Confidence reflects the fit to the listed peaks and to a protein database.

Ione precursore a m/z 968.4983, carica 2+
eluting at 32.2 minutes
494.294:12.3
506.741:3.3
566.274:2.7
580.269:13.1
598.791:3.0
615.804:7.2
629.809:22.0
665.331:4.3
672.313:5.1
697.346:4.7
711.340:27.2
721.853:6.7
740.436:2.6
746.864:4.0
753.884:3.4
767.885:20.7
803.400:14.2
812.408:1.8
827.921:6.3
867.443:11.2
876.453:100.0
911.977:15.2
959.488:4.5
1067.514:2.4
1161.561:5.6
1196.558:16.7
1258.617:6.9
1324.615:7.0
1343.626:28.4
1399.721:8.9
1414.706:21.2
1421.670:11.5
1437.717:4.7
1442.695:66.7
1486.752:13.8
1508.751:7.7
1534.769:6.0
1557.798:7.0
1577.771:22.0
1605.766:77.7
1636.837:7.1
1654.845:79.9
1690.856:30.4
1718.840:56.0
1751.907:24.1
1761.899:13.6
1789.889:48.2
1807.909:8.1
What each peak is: 494.29 y4; 740.44 y6 +FV; 1399.72 y12; 1486.75 y13 +S; 1557.80 y14 +A; 1654.85 y15 +P; 827.92 y15++; 1751.91 y16 +P; 876.45 y16++; 911.98 y17++ +A; 711.34 b8; 1067.51 b11 +ARE; 1196.56 b12 +E; 598.79 b12++; 1343.63 b13 +F; 672.31 b13++; 1442.70 b14 +V; 721.85 b14++; 1605.77 b15 +Y; 1718.84 b16 +L; 1789.89 b17 +A; 1636.84 y15-H2O; 867.44 y16-H2O++; 1414.71 a14; 1577.77 a15; 1690.86 a16; 959.49 precursor-H2O++
Rank 1: [Acetyl]-AAPPASSSAREEFVYLAK
Confidence: 0.99
Precursor error: +4.3 ppm
Backbone bonds with an ion: 14 of 17
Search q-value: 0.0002
Order taken from the database: A9-E11

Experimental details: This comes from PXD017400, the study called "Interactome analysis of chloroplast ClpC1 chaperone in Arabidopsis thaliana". Organism of origin: Arabidopsis thaliana. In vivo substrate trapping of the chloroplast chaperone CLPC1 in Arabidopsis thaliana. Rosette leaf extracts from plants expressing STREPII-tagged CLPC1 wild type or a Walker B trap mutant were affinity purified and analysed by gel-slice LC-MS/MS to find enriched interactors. Sample details: material: rosette leaf, StrepTactin affinity eluate. Enzyme: trypsin. The instrument in this experiment was Q Exactive.